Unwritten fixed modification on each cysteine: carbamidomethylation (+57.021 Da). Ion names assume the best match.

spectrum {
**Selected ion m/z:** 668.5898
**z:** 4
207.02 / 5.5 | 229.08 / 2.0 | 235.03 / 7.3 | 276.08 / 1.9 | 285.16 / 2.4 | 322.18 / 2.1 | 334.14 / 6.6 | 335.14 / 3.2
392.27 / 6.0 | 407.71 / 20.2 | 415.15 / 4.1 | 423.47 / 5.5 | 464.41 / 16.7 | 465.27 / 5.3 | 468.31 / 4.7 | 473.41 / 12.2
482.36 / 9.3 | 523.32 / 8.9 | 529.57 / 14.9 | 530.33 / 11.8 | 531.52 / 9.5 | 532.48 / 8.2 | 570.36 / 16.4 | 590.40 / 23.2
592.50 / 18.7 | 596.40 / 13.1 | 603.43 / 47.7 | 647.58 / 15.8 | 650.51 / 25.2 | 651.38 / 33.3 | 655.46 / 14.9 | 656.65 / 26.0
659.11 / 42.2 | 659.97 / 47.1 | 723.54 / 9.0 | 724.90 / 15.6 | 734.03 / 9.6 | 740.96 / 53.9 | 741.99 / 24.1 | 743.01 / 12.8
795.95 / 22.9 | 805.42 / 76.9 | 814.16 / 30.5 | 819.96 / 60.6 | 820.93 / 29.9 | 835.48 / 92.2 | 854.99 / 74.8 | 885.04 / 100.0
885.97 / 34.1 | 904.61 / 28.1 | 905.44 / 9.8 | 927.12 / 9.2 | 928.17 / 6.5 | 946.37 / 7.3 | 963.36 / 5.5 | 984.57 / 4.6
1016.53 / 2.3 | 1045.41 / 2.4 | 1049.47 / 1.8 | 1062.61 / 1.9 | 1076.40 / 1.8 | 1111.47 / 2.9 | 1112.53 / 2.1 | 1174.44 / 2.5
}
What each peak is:
* 392.27 = y3
* 407.71 = y7(2+)
* 464.41 = y8(2+)
* 482.36 = b8(2+)
* 570.36 = y14(3+)
* 596.40 = b10(2+)
* 603.43 = b5 or y15(3+)
* 724.90 = b12-H2O(2+)
* 734.03 = b12(2+)
* 740.96 = y12(2+)
* 805.42 = y13(2+)
* 814.16 = y7
* 854.99 = y14(2+)
* 904.61 = y15(2+)
* 946.37 = b8-NH3
* 963.36 = b8
* 984.57 = y16(2+)
* 1045.41 = b9-NH3
* 1062.61 = b9
* 1174.44 = b10-NH3
Interpretation: QLK(+4.03)DNTCVVEFQFMLPTSHPNR(+6.02) 0.99
Modified residues: a SILAC label on K3 and a heavy SILAC label on R22
Monoisotopic mass: 2670.3292 Da
Error: +0.3 ppm
Bonds covered: 9 of 21
Protein: Acetyl-CoA carboxylase 1 (ACACA, Q13085)
Position in protein: 1170-1191
Precursor neutral mass: 2670.330 Da

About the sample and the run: The biological source of the sample is Homo sapiens. Sample details: strain: 293T; material: cell lysate; extract: streptavidin affinity purification. Digestion was done with trypsin. Mass spectrometer: LTQ Orbitrap Velos. Fragment tolerance: 0.5 m/z.